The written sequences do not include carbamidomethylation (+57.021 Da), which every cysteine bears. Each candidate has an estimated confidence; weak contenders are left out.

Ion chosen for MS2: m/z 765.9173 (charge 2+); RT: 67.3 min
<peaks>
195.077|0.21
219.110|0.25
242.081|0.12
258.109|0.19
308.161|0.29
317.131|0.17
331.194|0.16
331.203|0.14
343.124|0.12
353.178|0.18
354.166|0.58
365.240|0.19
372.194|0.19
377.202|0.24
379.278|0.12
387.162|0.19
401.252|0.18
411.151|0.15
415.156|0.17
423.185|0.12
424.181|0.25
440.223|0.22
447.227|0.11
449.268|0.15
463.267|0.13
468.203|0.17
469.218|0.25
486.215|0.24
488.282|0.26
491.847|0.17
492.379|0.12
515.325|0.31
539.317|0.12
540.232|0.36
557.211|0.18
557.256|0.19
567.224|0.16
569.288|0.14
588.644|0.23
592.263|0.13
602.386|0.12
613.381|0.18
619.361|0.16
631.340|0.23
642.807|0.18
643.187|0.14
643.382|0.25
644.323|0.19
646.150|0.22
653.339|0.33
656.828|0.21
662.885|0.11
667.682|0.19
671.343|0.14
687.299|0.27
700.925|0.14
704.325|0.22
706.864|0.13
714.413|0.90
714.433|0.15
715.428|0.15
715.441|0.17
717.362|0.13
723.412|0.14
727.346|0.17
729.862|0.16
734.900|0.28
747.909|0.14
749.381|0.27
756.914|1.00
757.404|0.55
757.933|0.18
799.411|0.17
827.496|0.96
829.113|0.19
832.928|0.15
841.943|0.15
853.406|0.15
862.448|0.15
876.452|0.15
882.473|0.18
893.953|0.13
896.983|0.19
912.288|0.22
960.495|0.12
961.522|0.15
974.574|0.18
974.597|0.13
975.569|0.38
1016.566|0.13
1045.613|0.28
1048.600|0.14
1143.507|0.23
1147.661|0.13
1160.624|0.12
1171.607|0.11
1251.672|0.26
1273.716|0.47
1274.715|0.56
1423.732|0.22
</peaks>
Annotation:
258.109 → b(2)
331.194 → y(3)
353.178 → b(3)-18
354.166 → b(3)-17
447.227 → int(LDAF)
468.203 → b(4)-18
486.215 → b(4)
515.325 → y(5)
540.232 → b(5)-17
557.256 → b(5)
643.382 → y(6)
687.299 → b(6)-17
704.325 → b(6)
714.413 → y(7)
756.914 → p-18^2+
757.404 → p-17^2+
799.411 → b(7)-18
827.496 → y(8)
974.574 → y(9)
1045.613 → y(10)
1160.624 → y(11)
1273.716 → y(12)
1274.715 → y(12) iso1
Plausible peptides: {"QELDAFLAQALSPK": 0.99}
Explained intensity: 38%
Bonds covered: 9 of 13
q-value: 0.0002
Protein match: Constitutive coactivator of PPAR-gamma-like protein 1 (FAM120A, Q9NZB2)
Location: 734-747
Measured neutral mass: 1529.820 Da
Residues the ladder does not order: Q1-E2, A10-L11, S12-K14

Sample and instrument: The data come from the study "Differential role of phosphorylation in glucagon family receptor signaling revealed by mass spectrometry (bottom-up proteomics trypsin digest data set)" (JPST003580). Species sampled: Homo sapiens. Sample details: strain: FreeStyle 293-F; material: cells; treatment: biotinylated GCGR antagonist; dose: 1 µM; time: 10 min. The proteins were cleaved with trypsin.